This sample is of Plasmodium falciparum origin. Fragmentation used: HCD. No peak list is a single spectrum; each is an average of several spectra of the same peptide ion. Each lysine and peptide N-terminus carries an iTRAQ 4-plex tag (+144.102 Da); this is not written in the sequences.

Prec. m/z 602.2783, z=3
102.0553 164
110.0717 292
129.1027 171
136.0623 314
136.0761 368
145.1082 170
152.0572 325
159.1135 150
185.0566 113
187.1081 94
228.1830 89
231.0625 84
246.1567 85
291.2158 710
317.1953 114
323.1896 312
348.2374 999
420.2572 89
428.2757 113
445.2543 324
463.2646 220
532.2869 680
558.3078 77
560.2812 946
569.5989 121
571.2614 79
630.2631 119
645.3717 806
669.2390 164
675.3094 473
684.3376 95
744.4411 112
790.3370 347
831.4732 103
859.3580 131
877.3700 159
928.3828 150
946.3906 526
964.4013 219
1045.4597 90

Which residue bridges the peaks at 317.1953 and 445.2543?
The distance between the peaks is 128.0590, which fits the residue mass of glutamine (Q), 128.0586.

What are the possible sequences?
TAQDDNSSVLS[+79.9663]DGK (prob. 99%)

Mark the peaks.
291.2158 -> y1 | 348.2374 -> y2 | 463.2646 -> y3 | 630.2631 -> y4 | 246.1567 -> b1 | 317.1953 -> b2 | 445.2543 -> b3 | 560.2812 -> b4 | 675.3094 -> b5 | 532.2869 -> y4-H3PO4 | 645.3717 -> y5-H3PO4 | 323.1896 -> y5-H3PO4 2+ | 744.4411 -> y6-H3PO4 | 831.4732 -> y7-H3PO4 | 859.3580 -> b7-NH3 | 946.3906 -> b8-NH3 | 1045.4597 -> b9-NH3 | 159.1135 -> internal-SV-CO | 187.1081 -> internal-SV | 231.0625 -> internal-DD | 145.1082 -> whole tag